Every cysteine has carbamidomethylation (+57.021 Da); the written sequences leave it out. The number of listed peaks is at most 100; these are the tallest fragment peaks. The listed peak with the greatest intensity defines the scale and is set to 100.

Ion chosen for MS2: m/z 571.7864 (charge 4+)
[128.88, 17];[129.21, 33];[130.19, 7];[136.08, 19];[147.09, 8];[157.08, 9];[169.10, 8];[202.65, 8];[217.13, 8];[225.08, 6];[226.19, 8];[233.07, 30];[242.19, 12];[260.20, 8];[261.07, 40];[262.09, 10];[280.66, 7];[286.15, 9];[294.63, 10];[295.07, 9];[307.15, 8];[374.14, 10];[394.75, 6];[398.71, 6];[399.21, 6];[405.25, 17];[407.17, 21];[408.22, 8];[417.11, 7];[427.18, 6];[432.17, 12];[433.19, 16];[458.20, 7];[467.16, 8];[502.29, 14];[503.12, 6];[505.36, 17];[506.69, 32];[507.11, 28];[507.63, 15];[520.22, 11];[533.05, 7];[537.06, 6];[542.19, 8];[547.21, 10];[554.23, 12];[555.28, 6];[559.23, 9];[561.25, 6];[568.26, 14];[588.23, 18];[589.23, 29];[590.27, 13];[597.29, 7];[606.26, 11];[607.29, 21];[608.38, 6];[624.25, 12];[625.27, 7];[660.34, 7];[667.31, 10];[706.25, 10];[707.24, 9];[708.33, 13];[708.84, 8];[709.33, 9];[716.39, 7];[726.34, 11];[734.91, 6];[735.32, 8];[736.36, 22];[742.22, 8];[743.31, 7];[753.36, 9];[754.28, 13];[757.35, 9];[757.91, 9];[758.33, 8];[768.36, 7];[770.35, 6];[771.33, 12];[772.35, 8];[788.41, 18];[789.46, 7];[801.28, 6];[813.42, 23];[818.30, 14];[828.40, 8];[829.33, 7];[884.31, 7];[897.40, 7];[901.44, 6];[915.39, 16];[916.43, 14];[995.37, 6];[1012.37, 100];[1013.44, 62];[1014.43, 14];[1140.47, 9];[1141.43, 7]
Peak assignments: 147.09 = y1+ +K, 307.15 = y2+ +C, 568.26 = y4+ +NF, 818.30 = y6+ +SY, 915.39 = y7+ +P, 458.20 = y7++, 1012.37 = y8+ +P, 506.69 = y8++, 1140.47 = y9+ +K, 708.84 = y11++ +YL, 757.35 = y12++ +P, 624.25 = b6+, 771.33 = b7+ +F, 129.21 = y1-H2O+, 801.28 = y6-NH3+, 897.40 = y7-H2O+, 995.37 = y8-NH3+, 295.07 = b3-H2O+, 432.17 = b4-H2O+, 433.19 = b4-NH3+, 520.22 = b5-NH3+, 606.26 = b6-H2O+, 607.29 = b6-NH3+, 753.36 = b7-H2O+, 754.28 = b7-NH3+, 136.08 = imm. Y, 608.38 = b6-NH3+ isotope, 1013.44 = y8+ isotope, 1141.43 = y9+ isotope
Ranking:
* QALHSSFPYLKPPSYNFCK - very high
Elemental formula: C107H154N26O28S
Calculated mass: 2283.1147 Da
Precursor mass error: +0.8 ppm
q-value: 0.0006
Protein match: Phosphoenolpyruvate carboxylase (ppc, Q117S5)
Taxon: Trichodesmium erythraeum
Residues the ladder does not order: Q1-S6, Y9-L10, S14-Y15, N16-F17

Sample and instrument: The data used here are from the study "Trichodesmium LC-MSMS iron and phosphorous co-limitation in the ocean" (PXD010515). The analysed material came from Trichodesmium erythraeum IMS101. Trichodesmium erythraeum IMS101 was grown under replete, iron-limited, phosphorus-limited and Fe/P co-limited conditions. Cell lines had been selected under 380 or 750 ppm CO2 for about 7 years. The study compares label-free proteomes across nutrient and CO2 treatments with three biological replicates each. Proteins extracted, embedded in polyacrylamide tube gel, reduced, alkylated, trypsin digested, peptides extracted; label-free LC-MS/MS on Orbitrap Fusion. Sample conditions: strain: IMS101. Enzymatic digestion was performed using trypsin. Tandem mass spectra were obtained on Orbitrap Fusion. The fragment scans are low resolution (about ±0.5 m/z).